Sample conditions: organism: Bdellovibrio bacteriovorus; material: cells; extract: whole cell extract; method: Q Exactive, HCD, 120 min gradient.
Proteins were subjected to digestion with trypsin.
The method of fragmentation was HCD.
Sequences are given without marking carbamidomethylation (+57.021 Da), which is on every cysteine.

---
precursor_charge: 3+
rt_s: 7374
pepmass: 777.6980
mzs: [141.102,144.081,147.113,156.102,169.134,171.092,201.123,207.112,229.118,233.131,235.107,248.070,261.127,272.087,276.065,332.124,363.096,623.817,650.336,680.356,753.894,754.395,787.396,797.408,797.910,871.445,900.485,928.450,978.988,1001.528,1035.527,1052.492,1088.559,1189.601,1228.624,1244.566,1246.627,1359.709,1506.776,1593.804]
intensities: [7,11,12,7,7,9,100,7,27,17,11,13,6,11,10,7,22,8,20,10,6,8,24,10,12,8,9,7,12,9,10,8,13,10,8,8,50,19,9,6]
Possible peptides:
1. DISCDFSFLGTSTLHSSETVK (99%)
Mods: only the fixed ones
Monoisotopic mass: 2330.0736 Da
Precursor error: -0.6 ppm
Matched intensity: 77%
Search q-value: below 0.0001
Protein: Large ribosomal subunit protein bL31B (rpmE2, Q6MRL0)
Residues: 16-36
Species: Bdellovibrio bacteriovorus
Stretches of unproven order: D1-I2, S3-C4, D5-F6, S16-V20
Peak labels:
- y1, 147.113
- y6, 650.336
- y7, 787.396
- y8, 900.485
- y9, 1001.528
- y10, 1088.559
- y11, 1189.601
- y12, 1246.627
- y12^2+, 623.817
- y13, 1359.709
- y13^2+, 680.356
- y14, 1506.776
- y14^2+, 753.894
- y15, 1593.804
- y15^2+, 797.408
- y17^2+, 928.450
- b2, 229.118
- y12-18, 1228.624
- a2, 201.123
- int(FS-28), 207.112
- int(FS), 235.107
- int(SC), 248.070
- int(CD), 276.065
- int(SCD), 363.096
- y14^2+ iso1, 754.395
- y15^2+ iso1, 797.910